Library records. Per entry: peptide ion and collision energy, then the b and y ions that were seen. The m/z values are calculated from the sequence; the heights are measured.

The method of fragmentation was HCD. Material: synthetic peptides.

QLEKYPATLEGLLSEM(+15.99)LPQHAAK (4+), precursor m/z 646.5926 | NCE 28
mass=147.113;height=219 [y1]
mass=218.150;height=98 [y2]
mass=242.150;height=171 [b2]
mass=289.187;height=98 [y3]
mass=326.182;height=122 [y6 2+]
mass=371.193;height=73 [b3]
mass=380.205;height=49 [b6 2+]
mass=382.724;height=49 [y7 2+]
mass=426.246;height=73 [y4]
mass=456.242;height=73 [y8 2+]
mass=466.248;height=49 [b8 2+]
mass=499.287;height=49 [b4]
mass=520.763;height=73 [y9 2+]
mass=522.790;height=73 [b9 2+]
mass=551.627;height=24 [y15 3+]
mass=564.279;height=512 [y10 2+]
mass=585.310;height=49 [y16 3+]
mass=587.311;height=73 [b10 2+]
mass=615.822;height=98 [b11 2+]
mass=620.821;height=512 [y11 2+]
mass=641.340;height=171 [y18 3+]
mass=651.357;height=1000 [y6]
mass=662.351;height=98 [b5]
mass=672.364;height=146 [b12 2+]
mass=677.363;height=146 [y12 2+]
mass=695.694;height=49 [y19 3+]
mass=705.874;height=805 [y13 2+]
mass=738.393;height=293 [y20 3+]
mass=764.441;height=122 [y7]
mass=770.395;height=683 [y14 2+]
mass=781.407;height=49 [y21 3+]
mass=819.102;height=49 [y22 3+]
mass=826.937;height=146 [y15 2+]
mass=830.441;height=73 [b7]
mass=877.461;height=219 [y16 2+]
mass=911.477;height=171 [y8]
mass=912.980;height=49 [y17 2+]
mass=931.488;height=98 [b8]
mass=961.506;height=122 [y18 2+]
mass=1040.519;height=73 [y9]
mass=1044.572;height=24 [b9]
mass=1127.551;height=171 [y10]
mass=1240.635;height=49 [y11]

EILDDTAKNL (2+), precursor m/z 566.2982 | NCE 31
mass=132.102;height=330 [y1]
mass=243.134;height=880 [b2]
mass=246.145;height=240 [y2]
mass=356.218;height=50 [b3]
mass=374.240;height=490 [y3]
mass=445.277;height=240 [y4]
mass=500.751;height=40 [b9 2+]
mass=546.325;height=270 [y5]
mass=661.352;height=460 [y6]
mass=687.320;height=40 [b6]
mass=758.357;height=420 [b7]
mass=776.378;height=790 [y7]
mass=889.463;height=1000 [y8]

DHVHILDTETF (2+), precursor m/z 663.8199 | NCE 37
mass=166.086;height=850 [y1]
mass=253.093;height=590 [b2]
mass=267.134;height=580 [y2]
mass=301.656;height=90 [b5 2+]
mass=352.162;height=590 [b3]
mass=358.198;height=70 [b6 2+]
mass=415.711;height=270 [b7 2+]
mass=466.235;height=60 [b8 2+]
mass=489.220;height=1000 [b4]
mass=602.305;height=610 [b5]
mass=715.389;height=240 [b6]
mass=830.416;height=290 [b7]
mass=931.463;height=60 [b8]
mass=1060.506;height=70 [b9]